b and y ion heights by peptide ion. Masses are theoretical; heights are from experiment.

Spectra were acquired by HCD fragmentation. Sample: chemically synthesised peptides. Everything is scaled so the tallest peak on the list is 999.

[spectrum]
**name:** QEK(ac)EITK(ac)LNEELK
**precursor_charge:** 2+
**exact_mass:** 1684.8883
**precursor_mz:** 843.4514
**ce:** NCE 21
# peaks
147.1128 [110] [y1]
258.1085 [120] [b2]
260.1969 [140] [y2]
389.2395 [110] [y3]
428.2140 [160] [b3]
518.2820 [100] [y4]
557.2566 [150] [b4]
632.3250 [430] [y5]
670.3406 [170] [b5]
714.9009 [320] [y11++]
745.4091 [470] [y6]
771.3883 [60] [b6]
779.4222 [30] [y12++]
915.5146 [350] [y7]
941.4938 [70] [b7]
1016.5623 [999] [y8]
1054.5779 [90] [b8]
1129.6464 [420] [y9]
1258.6890 [340] [y10]
1426.7061 [20] [b11]
1428.7944 [160] [y11]

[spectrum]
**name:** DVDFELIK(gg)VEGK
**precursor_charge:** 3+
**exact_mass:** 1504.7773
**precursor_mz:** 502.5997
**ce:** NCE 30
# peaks
147.1128 [80] [y1]
204.1343 [390] [y2]
215.1026 [400] [b2]
330.1296 [150] [b3]
333.1768 [280] [y3]
337.6952 [110] [y5++]
394.2372 [120] [y6++]
432.2453 [500] [y4]
450.7793 [90] [y7++]
477.1980 [30] [b4]
515.3006 [50] [y8++]
588.8348 [90] [y9++]
606.2406 [100] [b5]
646.3483 [100] [y10++]
674.3832 [999] [y5]
695.8824 [20] [y11++]
719.3246 [90] [b6]
787.4672 [689] [y6]
832.4087 [20] [b7]
900.5513 [519] [y7]
1029.5939 [320] [y8]

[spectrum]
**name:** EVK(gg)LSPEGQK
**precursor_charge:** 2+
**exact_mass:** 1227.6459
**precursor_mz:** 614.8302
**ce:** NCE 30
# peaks
147.1128 [130] [y1]
229.1183 [40] [b2]
275.1714 [30] [y2]
332.1928 [190] [y3]
461.2354 [30] [y4]
471.2562 [190] [b3]
500.7747 [500] [y8++]
550.3090 [130] [y9++]
558.2882 [669] [y5]
584.3402 [40] [b4]
645.3203 [999] [y6]
671.3723 [10] [b5]
758.4043 [819] [y7]
1000.5422 [280] [y8]

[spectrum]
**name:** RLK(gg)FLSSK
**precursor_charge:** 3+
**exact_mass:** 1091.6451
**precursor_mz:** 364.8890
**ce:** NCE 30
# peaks
147.1128 [380] [y1]
217.6341 [30] [y4++]
234.1448 [410] [y2]
256.6688 [40] [b3++]
270.1924 [140] [b2]
321.1768 [999] [y3]
434.2609 [480] [y4]
512.3303 [140] [b3]
581.3293 [300] [y5]
659.3987 [110] [b4]

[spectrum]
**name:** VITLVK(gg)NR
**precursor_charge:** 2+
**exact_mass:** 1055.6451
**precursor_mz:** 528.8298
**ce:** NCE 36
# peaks
175.1190 [270] [y1]
213.1598 [290] [b2]
314.2074 [120] [b3]
531.2997 [190] [y3]
630.3682 [480] [y4]
743.4523 [300] [y5]
844.4999 [999] [y6]
957.5840 [100] [y7]

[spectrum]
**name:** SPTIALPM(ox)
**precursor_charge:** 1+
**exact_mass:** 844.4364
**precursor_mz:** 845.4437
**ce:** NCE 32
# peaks
166.0532 [30] [y1]
263.1060 [999] [y2]
286.1397 [90] [b3]
376.1901 [160] [y3]
399.2238 [130] [b4]
470.2609 [639] [b5]
583.3450 [170] [b6]

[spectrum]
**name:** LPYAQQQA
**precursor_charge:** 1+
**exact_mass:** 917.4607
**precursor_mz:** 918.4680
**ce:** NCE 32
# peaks
211.1441 [478] [b2]
218.1135 [206] [y2]
346.1721 [271] [y3]
374.2074 [576] [b3]
445.2445 [749] [b4]
474.2307 [119] [y4]
573.3031 [999] [b5]
701.3617 [727] [b6]
708.3311 [43] [y6]
805.3839 [500] [y7]
829.4203 [304] [b7]

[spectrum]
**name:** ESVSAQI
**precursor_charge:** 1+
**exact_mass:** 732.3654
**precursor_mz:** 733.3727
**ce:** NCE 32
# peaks
217.0819 [389] [b2]
260.1605 [999] [y2]
316.1503 [289] [b3]
331.1976 [222] [y3]
403.1823 [333] [b4]
418.2296 [155] [y4]
474.2195 [222] [b5]
602.2780 [189] [b6]

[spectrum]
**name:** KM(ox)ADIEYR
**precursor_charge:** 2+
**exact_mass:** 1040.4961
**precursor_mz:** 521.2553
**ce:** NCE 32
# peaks
175.1190 [110] [y1]
276.1376 [60] [b2]
338.1823 [490] [y2]
347.1747 [10] [b3]
457.2078 [40] [y7++]
462.2017 [40] [b4]
467.2249 [90] [y3]
575.2858 [30] [b5]
580.3090 [360] [y4]
695.3359 [250] [y5]
704.3284 [70] [b6]
766.3730 [999] [y6]
913.4084 [470] [y7]

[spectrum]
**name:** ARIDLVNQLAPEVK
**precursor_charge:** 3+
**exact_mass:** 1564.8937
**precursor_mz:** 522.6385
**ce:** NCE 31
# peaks
147.1128 [120] [y1]
228.1455 [20] [b2]
236.6419 [70] [y4++]
246.1812 [250] [y2]
272.1605 [30] [y5++]
285.1739 [10] [b5++]
334.7081 [80] [b6++]
375.2238 [40] [y3]
391.7296 [130] [b7++]
392.7318 [20] [y7++]
449.7533 [30] [y8++]
455.7589 [170] [b8++]
456.2565 [320] [b4]
472.2766 [809] [y4]
512.3009 [40] [b9++]
543.3137 [779] [y5]
569.3406 [999] [b5]
656.3978 [430] [y6]
668.4090 [689] [b6]
782.4519 [210] [b7]
784.4564 [110] [y7]
898.4993 [130] [y8]
910.5105 [230] [b8]